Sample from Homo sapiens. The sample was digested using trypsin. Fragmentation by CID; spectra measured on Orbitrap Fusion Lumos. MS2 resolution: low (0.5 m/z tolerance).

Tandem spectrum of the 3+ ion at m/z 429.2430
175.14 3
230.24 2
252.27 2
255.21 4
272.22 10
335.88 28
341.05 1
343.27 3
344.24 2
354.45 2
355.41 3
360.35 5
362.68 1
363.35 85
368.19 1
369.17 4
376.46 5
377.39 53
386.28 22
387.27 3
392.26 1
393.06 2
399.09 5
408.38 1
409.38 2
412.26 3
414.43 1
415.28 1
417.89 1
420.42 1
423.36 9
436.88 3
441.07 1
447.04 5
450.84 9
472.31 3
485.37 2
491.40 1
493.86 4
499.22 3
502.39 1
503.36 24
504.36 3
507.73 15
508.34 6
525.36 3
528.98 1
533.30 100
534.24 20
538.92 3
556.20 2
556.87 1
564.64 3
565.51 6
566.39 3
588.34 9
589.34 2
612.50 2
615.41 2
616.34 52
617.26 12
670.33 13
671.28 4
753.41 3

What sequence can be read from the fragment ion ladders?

The precursor appears at m/z 429.2430 with charge 3+; its neutral mass is 1284.707 Da.

From a start of water plus a proton (19.018), the y ions read from the C-terminal end:
y1 175.14: +156.12 = R
y2 272.22: +97.08 = P
y3 386.28: +114.06 = N
y4 533.30: +147.02 = F
y5 670.33: +137.03 = H
From the final y ion to the full peptide (MH+): 615.38 = an unassigned stretch

b-ion ladder, read starting at the N-terminus, from a single proton (1.007):
b1 343.27: +342.26 = L/I with the terminal +229.16
b2 503.36: +160.09 = C(+57.02)
b3 616.34: +112.98 = L/I
b4 753.41: +137.07 = H

The sequence assigned to this spectrum is [TMT6plex]-LC[Carbamidomethyl]LHFNPR, and its computed mass is 1284.696 Da. The mass differences alone cannot distinguish L from I.

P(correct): 99%
Interpreted peaks: 175.14 -> y1 | 255.21 -> y2-NH3 | 272.22 -> y2 | 335.88 -> y5++ | 343.27 -> b1 | 369.17 -> y3-NH3 | 377.39 -> b4++ | 386.28 -> y3 | 387.27 -> y3 iso1 | 423.36 -> prec-H2O+++ | 450.84 -> b5++ | 472.31 -> y7++ | 485.37 -> b2-H2O | 503.36 -> b2 | 504.36 -> b2 iso1 | 507.73 -> b6++ | 533.30 -> y4 | 534.24 -> y4 iso1 | 588.34 -> a3 | 616.34 -> b3 | 617.26 -> b3 iso1 | 670.33 -> y5 | 671.28 -> y5 iso1 | 753.41 -> b4